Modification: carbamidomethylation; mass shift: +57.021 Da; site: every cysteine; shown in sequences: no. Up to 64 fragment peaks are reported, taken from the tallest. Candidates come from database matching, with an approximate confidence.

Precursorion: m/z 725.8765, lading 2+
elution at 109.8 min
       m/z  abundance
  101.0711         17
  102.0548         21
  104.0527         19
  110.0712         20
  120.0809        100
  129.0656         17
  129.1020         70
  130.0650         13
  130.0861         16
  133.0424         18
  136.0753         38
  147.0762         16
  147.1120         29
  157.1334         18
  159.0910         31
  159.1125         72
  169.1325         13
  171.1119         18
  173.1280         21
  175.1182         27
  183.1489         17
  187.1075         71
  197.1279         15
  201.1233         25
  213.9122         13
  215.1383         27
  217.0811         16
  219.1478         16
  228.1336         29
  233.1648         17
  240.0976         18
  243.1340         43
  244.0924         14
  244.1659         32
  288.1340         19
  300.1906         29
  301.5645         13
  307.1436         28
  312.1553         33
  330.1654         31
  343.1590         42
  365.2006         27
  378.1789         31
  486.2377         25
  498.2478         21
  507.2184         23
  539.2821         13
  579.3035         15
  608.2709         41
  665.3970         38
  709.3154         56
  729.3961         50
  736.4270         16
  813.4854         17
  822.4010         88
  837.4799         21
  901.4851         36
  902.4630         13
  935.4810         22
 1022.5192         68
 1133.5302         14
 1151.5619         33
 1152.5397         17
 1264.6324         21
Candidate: SVLESILTTEACK
Chance of being right: 99%
Also possible: none found
Calculated monoisotopic mass: 1449.7385 Da
Mass error: -0.0 ppm
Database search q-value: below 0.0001
Order taken from the database: S1-V2
Identified fragments: 147.1120 y1, 307.1436 y2, 378.1789 y3, 507.2184 y4, 608.2709 y5, 709.3154 y6, 822.4010 y7, 935.4810 y8, 1022.5192 y9, 1151.5619 y10, 1264.6324 y11, 187.1075 b2, 300.1906 b3, 129.1020 y1-H2O, 130.0861 y1-NH3, 1133.5302 y10-H2O, 498.2478 b5-H2O, 159.1125 a2, 312.1553 internal LES-H2O, 330.1654 internal LES, 102.0548 immonium E, 133.0424 immonium C(cam)

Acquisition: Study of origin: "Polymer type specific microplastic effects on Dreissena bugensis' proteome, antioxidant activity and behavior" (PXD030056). The sample is from Dreissena rostriformis bugensis. Enzymatic digestion was performed using trypsin. What were the spectra measured on? Q Exactive HF-X.